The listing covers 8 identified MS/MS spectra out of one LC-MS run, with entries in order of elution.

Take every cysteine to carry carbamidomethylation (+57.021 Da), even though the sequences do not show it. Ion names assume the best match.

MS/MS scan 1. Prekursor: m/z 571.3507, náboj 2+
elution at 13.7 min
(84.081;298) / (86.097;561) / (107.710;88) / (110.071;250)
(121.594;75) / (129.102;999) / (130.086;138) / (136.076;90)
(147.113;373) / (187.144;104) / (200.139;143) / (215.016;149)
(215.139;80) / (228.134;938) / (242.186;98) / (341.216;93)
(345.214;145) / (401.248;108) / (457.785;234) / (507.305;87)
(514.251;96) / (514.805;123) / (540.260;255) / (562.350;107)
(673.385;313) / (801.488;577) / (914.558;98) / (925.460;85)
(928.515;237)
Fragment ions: y1 147.113; y3 345.214; y6 673.385; y7 801.488; y7 2+ 401.248; y8 914.558; y8 2+ 457.785; y9 2+ 514.805; b2 228.134; b3 341.216; y1-H2O 129.102; y1-NH3 130.086; a2 200.139; prec-H2O 2+ 562.350; internal-IK 242.186; Imm-K-NH3 84.081; Imm-L/I 86.097
Best candidate: INIKAEKPTK
Confidence in the match: 99%
Modifications: none | Molecular formula: C51H92N14O15 | Theoretical neutral mass: 1140.6867 Da | Precursor mass error: +0.2 ppm | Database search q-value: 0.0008 | Measured neutral mass: 1140.687 Da | Residues whose order the peaks leave open: A5-K7, P8-T9

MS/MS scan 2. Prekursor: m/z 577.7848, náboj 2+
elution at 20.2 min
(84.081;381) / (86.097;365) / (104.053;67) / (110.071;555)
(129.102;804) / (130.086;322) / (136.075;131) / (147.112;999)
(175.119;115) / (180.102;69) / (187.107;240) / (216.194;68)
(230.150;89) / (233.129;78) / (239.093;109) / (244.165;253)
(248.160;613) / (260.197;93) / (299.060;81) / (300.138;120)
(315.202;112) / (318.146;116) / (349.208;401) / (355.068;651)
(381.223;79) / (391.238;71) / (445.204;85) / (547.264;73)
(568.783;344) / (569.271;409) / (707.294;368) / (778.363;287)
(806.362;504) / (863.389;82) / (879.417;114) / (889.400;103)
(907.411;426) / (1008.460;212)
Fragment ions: y1 147.112; y2 248.160; y3 349.208; b6 707.294; b7 806.362; b8 907.411; b9 1008.460; y1-H2O 129.102; y1-NH3 130.086; y2-H2O 230.150; b8-H2O 889.400; b8-H2O 2+ 445.204; a7 778.363; a8 879.417; prec-H2O 2+ 568.783; prec-NH3 2+ 569.271; Imm-K-NH3 84.081
Best candidate: RGCEFGVTTK
Confidence in the match: 90%
Modifications: only the fixed ones | Molecular formula: C48H79N15O16S | Theoretical neutral mass: 1153.5550 Da | Precursor mass error: +0.0 ppm | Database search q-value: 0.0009 | Measured neutral mass: 1153.555 Da | Residues whose order the peaks leave open: R1-G6

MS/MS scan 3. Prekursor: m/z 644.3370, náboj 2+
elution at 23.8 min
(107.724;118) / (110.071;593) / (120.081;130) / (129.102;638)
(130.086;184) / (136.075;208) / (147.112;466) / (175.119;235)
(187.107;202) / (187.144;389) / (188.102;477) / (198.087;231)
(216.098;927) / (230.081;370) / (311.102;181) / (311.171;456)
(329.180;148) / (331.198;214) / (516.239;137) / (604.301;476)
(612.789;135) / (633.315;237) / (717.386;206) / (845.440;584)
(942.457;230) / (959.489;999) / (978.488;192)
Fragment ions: y1 147.112; y5 604.301; y6 717.386; y8 845.440; y9 959.489; b2 216.098; b3 329.180; y1-H2O 129.102; y1-NH3 130.086; y9-NH3 942.457; b2-H2O 198.087; b3-H2O 311.171; a2 188.102
Best candidate: NTINGALNNTQK
Confidence in the match: 99%
Modifications: none | Molecular formula: C52H90N18O20 | Theoretical neutral mass: 1286.6579 Da | Precursor mass error: +1.2 ppm | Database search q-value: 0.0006 | Measured neutral mass: 1286.659 Da | Residues whose order the peaks leave open: N1-T2, G5-A6, N8-Q11

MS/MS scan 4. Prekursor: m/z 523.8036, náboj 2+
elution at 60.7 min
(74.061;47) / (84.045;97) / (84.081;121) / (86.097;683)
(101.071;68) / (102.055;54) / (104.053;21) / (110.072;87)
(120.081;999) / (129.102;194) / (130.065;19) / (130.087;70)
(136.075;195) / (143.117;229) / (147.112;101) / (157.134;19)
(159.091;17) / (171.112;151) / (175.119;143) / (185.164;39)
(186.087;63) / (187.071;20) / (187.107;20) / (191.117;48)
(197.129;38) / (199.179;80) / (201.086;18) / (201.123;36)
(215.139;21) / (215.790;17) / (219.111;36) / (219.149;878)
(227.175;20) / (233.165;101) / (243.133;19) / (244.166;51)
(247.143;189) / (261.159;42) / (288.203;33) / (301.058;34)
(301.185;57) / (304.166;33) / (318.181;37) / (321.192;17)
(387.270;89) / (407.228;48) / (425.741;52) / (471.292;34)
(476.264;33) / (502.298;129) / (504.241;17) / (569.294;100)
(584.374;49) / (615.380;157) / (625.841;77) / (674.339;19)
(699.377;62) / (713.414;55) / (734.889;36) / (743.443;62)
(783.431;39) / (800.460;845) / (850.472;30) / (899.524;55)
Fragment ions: y1 175.119; y2 288.203; y3 387.270; y4 502.298; y5 615.380; y6 743.443; y7 800.460; y8 899.524; b2 247.143; b3 304.166; y7-NH3 783.431; a2 219.149; internal-GQ 186.087; Imm-Q-NH3 84.045; Imm-L/I 86.097; Imm-Q 101.071; Imm-F 120.081
Best candidate: FVGQIDVLR
Confidence in the match: 99%
Modifications: none | Molecular formula: C48H79N13O13 | Theoretical neutral mass: 1045.5920 Da | Precursor mass error: +0.6 ppm | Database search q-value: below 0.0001 | Measured neutral mass: 1045.593 Da | Residues whose order the peaks leave open: none

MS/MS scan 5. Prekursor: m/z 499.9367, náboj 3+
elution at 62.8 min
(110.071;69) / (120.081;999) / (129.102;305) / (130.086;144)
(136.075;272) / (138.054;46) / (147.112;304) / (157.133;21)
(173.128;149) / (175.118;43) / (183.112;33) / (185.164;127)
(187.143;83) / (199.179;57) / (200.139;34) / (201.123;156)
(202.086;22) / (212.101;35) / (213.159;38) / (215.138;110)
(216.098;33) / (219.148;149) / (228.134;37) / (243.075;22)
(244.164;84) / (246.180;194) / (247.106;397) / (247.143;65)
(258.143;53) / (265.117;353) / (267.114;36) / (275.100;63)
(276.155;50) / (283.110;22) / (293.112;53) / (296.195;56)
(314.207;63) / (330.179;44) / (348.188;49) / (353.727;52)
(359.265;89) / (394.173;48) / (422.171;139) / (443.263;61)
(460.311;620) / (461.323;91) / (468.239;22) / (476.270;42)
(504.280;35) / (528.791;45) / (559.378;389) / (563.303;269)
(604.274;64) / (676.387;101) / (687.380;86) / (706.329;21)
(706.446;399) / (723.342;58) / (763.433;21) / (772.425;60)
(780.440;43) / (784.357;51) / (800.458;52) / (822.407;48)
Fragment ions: y1 147.112; y2 276.155; y4 476.270; y5 563.303; y6 676.387; b6 723.342; b7 822.407; y1-H2O 129.102; y1-NH3 130.086; y2-H2O 258.143; y6-NH3 2+ 330.179; internal-KFEV 504.280; Imm-F 120.081
Best candidate: NGFKFEVISSIEK
Confidence in the match: 99%
Modifications: none | Molecular formula: C69H108N16O21 | Theoretical neutral mass: 1496.7875 Da | Precursor mass error: +0.5 ppm | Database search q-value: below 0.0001 | Measured neutral mass: 1496.788 Da | Residues whose order the peaks leave open: N1-E6, S10-I11

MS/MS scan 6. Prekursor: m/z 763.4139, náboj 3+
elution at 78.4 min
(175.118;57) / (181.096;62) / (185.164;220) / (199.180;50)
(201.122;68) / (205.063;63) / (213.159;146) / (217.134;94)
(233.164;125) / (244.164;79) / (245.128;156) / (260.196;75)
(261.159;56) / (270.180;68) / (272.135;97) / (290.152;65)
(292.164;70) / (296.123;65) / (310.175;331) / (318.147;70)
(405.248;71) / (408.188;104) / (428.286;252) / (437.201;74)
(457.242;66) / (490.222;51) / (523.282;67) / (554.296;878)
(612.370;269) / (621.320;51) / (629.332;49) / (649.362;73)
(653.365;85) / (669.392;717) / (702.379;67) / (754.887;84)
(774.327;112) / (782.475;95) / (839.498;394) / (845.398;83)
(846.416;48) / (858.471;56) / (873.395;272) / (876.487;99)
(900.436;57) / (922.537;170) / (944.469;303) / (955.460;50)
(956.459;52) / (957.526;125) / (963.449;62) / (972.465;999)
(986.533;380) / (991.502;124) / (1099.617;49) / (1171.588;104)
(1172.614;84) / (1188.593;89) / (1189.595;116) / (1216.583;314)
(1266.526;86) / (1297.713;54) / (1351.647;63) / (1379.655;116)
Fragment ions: y2 260.196; y4 428.286; y6 612.370; y7 669.392; y8 782.475; y9 839.498; y10 986.533; y11 1099.617; y13 1297.713; y13 2+ 649.362; b2 213.159; b3 270.180; b6 621.320; b9 876.487; b10 991.502; y10-CH4SO 922.537; b7-H2O 702.379; b9-H2O 858.471; b12-H2O 1171.588; a2 185.164; internal-IM[Oxidation]G 318.147; internal-PTIM[Oxidation]GI 629.332
Best candidate: LVGYSTVGVDPTIM[Oxidation]GIGPSPAIK
Confidence in the match: 99%
Modifications: oxidation on M14 | Molecular formula: C103H170N24O32S | Theoretical neutral mass: 2287.2134 Da | Precursor mass error: +2.8 ppm | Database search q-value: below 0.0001 | Measured neutral mass: 2287.220 Da | Residues whose order the peaks leave open: L1-V2, Y4-T6, V7-V9, P11-T12, P18-S19, P20-A21, I22-K23

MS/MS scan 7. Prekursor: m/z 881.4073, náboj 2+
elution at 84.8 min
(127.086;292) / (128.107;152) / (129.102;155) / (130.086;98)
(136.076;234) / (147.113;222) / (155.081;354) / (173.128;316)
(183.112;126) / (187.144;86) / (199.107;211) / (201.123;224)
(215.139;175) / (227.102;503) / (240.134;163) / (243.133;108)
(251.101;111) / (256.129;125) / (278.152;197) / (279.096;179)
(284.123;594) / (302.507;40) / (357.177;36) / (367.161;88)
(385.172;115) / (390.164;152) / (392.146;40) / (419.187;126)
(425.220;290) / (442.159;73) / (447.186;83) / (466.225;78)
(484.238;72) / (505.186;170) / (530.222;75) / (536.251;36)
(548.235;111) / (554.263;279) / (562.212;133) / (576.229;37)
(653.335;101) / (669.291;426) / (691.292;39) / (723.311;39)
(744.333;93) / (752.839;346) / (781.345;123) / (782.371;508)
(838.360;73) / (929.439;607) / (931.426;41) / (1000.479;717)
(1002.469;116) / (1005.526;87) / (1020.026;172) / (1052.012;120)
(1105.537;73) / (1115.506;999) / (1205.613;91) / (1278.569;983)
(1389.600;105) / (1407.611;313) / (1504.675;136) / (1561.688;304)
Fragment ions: y1 147.113; y2 278.152; y3 425.220; y4 554.263; y5 669.291; y6 782.371; y7 929.439; y8 1000.479; y9 1115.506; y10 1278.569; y11 1407.611; y12 1504.675; y12 2+ 752.839; y13 1561.688; y13 2+ 781.345; b2 201.123; b5 484.238; y1-H2O 129.102; y1-NH3 130.086; y4-H2O 536.251; y11-H2O 1389.600; b2-H2O 183.112; b3-H2O 240.134; b5-H2O 466.225; a2 173.128; internal-GP-CO 127.086; internal-GP 155.081; internal-PE-CO 199.107; internal-PE 227.102; internal-YD-CO 251.101; internal-TGP 256.129; internal-YD 279.096; internal-GPE 284.123; internal-TGPE 385.172; internal-PEY 390.164; internal-DEF 392.146; internal-GPEY 447.186; internal-PEYDA 576.229; Imm-Y 136.076
Best candidate: VTGPEYDAFIDEFMK
Confidence in the match: 99%
Modifications: none | Molecular formula: C81H116N16O26S | Theoretical neutral mass: 1760.7967 Da | Precursor mass error: +1.9 ppm | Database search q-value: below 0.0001 | Measured neutral mass: 1760.800 Da | Residues whose order the peaks leave open: V1-T2

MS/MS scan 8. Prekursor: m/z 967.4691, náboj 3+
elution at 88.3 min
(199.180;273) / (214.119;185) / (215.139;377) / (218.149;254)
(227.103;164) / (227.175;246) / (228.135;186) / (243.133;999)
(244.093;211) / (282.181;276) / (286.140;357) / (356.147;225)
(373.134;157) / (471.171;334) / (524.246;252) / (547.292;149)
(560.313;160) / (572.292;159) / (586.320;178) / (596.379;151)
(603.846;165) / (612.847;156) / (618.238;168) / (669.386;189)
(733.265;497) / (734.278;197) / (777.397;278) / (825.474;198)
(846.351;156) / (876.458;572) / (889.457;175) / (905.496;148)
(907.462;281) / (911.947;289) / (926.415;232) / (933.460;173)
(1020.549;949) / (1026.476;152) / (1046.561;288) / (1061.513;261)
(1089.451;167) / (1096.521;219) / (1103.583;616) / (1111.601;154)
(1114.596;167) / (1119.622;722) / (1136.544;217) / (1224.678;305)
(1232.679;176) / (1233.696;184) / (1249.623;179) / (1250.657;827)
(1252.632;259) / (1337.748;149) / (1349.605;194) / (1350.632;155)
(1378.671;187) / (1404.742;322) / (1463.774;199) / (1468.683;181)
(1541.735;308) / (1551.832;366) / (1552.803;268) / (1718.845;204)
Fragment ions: b5 524.246; b9 907.462; b10 1020.549; b11 1119.622; b11 2+ 560.313; b12 1232.679; b14 1404.742; b15 1551.832; b17 2+ 889.457; y2-H2O 243.133; internal-LGD 286.140; internal-NEE 373.134; internal-PEED 471.171; internal-PEEDF 618.238; internal-PEEDFD 733.265
Best candidate: YGGFVKPASIVLGDFPEEDFDLNEEL
Confidence in the match: 90%
Modifications: none | Molecular formula: C134H194N28O44 | Theoretical neutral mass: 2899.3804 Da | Precursor mass error: +1.8 ppm | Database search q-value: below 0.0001 | Measured neutral mass: 2899.385 Da | Residues whose order the peaks leave open: Y1-V5, K6-S9, G13-D14, P16-E17, E18-L26

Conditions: The sample under study is from Nasonia vitripennis. The enzyme used for digestion was trypsin. Which instrument? Q Exactive HF.